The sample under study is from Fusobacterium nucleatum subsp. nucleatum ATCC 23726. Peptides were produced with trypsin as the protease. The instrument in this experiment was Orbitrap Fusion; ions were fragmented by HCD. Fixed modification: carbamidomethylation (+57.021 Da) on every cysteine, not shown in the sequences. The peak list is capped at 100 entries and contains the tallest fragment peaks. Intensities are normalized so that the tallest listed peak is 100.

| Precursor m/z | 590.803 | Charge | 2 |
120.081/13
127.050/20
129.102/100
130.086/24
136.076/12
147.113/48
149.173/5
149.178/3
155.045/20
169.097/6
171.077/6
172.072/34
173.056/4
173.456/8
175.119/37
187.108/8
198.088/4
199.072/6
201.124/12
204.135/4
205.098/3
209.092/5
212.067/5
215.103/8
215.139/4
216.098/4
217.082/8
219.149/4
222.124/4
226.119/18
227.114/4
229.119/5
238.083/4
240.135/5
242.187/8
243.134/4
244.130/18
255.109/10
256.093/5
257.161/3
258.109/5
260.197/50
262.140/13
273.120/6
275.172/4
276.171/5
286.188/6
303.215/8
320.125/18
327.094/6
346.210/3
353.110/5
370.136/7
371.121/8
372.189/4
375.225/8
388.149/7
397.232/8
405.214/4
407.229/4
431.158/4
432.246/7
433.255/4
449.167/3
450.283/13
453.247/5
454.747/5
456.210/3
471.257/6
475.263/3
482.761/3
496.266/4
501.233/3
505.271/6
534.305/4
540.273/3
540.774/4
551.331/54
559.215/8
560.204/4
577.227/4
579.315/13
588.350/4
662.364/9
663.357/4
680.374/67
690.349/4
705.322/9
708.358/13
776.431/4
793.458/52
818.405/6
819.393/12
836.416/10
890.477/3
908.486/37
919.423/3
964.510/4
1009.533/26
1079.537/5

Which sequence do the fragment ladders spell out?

Since the precursor at m/z 590.803 has charge 2+, its neutral mass is 1179.591 Da.

y fragments, read from the C-terminus, starting with one water and one proton (19.018):
y1 175.119: +156.101 = R
y2 303.215: +128.096 = K
y3 450.283: +147.068 = F
y4 551.331: +101.048 = T
y5 680.374: +129.043 = E
y6 793.458: +113.084 = L/I
y7 908.486: +115.028 = D
y8 1009.533: +101.047 = T
End of the y ladder to MH+: 171.07 = a gap that could be G + N

Take a proton (1.007) as the start and read the b series from the N-terminus:
b2 172.072: +171.065 = a gap that could be G + N
b3 273.120: +101.048 = T
b4 388.149: +115.029 = D
b5 501.233: +113.084 = L/I

Together the steps give <171.065>TDLETFKR, with each open stretch written as its mass. L is written for L/I.

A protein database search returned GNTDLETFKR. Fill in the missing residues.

GN weighs 171.064, for the gap of 171.065.
Calculated mass 1179.588 Da; observed 1179.591 Da.

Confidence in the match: very high, 99%
Assignments: imm. F 120.081 | b2-NH3+ 155.045 | b2+ 172.072 | y1+ 175.119 | int NT-H2O 198.088 | int TD-H2O 199.072 | int DL-CO 201.124 | int LE-CO 215.139 | int NT 216.098 | int TD 217.082 | int DL 229.119 | int LE 243.134 | b3-H2O+ 255.109 | b3-NH3+ 256.093 | b3+ 273.120 | int FK 276.171 | y2-NH3+ 286.188 | y2+ 303.215 | b4-H2O+ 370.136 | b4-NH3+ 371.121 | b4+ 388.149 | y6++ 397.232 | y3-NH3+ 433.255 | y3+ 450.283 | y7++ 454.747 | y8-H2O++ 496.266 | b5+ 501.233 | y8++ 505.271 | y4-NH3+ 534.305 | y4+ 551.331 | y5-H2O+ 662.364 | y5+ 680.374 | y6-NH3+ 776.431 | y6+ 793.458 | y7-H2O+ 890.477 | y7+ 908.486 | y8+ 1009.533